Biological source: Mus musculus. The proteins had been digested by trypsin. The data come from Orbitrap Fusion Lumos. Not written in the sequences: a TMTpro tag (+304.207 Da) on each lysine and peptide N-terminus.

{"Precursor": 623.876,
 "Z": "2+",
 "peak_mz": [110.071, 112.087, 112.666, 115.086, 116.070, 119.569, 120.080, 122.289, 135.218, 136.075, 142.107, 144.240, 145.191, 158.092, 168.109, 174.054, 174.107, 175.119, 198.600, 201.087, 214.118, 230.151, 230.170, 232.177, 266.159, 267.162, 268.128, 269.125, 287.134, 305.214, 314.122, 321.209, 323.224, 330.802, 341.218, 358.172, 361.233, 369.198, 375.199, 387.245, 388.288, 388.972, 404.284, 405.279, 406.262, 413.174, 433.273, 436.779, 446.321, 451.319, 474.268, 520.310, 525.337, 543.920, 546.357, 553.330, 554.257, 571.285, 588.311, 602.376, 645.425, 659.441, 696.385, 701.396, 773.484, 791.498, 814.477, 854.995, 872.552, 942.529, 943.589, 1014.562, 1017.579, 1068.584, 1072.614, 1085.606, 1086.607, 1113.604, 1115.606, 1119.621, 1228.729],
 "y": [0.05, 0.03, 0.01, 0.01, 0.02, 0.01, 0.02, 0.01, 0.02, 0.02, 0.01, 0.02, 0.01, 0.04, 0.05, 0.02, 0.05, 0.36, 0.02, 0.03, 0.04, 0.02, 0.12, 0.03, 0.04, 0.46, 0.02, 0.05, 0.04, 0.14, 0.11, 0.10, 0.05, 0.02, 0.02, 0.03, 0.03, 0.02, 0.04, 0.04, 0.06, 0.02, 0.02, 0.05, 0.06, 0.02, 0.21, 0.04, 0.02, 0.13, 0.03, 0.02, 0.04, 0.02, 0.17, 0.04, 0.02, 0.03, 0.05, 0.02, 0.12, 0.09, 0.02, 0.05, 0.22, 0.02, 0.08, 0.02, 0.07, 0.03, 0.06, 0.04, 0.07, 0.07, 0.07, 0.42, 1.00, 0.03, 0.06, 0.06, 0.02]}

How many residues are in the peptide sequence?
Its length is 8 residues.

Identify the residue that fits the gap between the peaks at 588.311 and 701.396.
Observed difference: 113.085. Matching residue: leucine or isoleucine (L/I). Residue mass: 113.084.

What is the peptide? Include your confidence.
QLINVAER, very high, 99%

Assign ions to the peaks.
112.09 [immonium R-NH3], 158.09 [y1-NH3+], 175.12 [y1+], 287.13 [y2-NH3+], 305.21 [cleaved tag], 341.22 [int LIN], 358.17 [y3-NH3+], 375.20 [y3+], 405.28 [a1+], 433.27 [b1+], 474.27 [y4+], 546.36 [b2+], 571.29 [y5-NH3+], 588.31 [y5+], 659.44 [b3+], 701.40 [y6+], 773.48 [b4+], 814.48 [y7+], 872.55 [b5+], 943.59 [b6+]

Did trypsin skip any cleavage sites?
None present.

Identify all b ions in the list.
b1, b2, b3, b4, b5 and b6.

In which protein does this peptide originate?
Collagen alpha-6(VI) chain (Col6a6, Q8C6K9), residues 1373 to 1380.